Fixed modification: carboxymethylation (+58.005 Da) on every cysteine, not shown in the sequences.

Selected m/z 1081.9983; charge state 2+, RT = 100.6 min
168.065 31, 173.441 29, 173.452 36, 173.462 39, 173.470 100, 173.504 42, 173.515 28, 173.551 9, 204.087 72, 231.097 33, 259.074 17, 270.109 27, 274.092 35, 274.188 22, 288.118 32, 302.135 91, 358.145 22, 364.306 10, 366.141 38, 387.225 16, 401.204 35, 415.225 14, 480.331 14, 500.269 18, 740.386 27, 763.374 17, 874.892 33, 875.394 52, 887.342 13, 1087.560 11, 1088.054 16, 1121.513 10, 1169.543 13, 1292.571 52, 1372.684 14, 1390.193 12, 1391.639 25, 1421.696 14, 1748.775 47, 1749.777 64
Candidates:
1) TEAIPCVVGDEEVWTSDVR: 90%
Modified residues: only the fixed ones | Chemical formula: C92H143N23O35S | Precursor error: -0.8 ppm | Matched intensity: 37% | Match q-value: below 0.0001 | Observed mass: 2161.982 Da
Fragment assignments:
231.097,b2
274.188,y2
302.135,b3
358.145,internal PCV
763.374,y6
874.892,y15^2
875.394,y15^2 13C
1292.571,y11
1391.639,y12
1748.775,y15
1749.777,y15 13C

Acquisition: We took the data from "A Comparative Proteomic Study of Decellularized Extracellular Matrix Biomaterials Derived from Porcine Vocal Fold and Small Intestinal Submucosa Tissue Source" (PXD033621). Biological source: Sus scrofa. Experimental condition: material: vocal fold; treatment: native (not decellularized). The sample was digested using trypsin. Source instrument: Orbitrap Fusion.